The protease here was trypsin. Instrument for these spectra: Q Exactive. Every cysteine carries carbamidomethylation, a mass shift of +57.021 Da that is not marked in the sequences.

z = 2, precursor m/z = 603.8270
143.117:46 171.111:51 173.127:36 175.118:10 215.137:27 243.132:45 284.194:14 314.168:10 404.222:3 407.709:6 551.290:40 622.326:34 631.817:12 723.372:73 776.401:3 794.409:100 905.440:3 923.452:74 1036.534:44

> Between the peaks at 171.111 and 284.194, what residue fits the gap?
It works out to 113.083, which fits leucine or isoleucine (L/I) (residue mass 113.084).

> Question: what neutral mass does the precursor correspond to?
A neutral mass of 1205.639 Da follows from (m/z − 1.00728) × 2.

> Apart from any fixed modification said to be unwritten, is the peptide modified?
No, nothing to report.

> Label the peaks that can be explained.
mz,ion
175.118,y1 +R
404.222,y3 +QT
551.290,y4 +F
622.326,y5 +A
723.372,y6 +T
794.409,y7 +A
923.452,y8 +E
1036.534,y9 +L
171.111,b2 +AV
284.194,b3 +L
776.401,y7-H2O
905.440,y8-H2O
143.117,a2
215.137,int. LE-CO
243.132,int. LE
314.168,int. LEA

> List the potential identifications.
  AVLEATAFQTR [confident]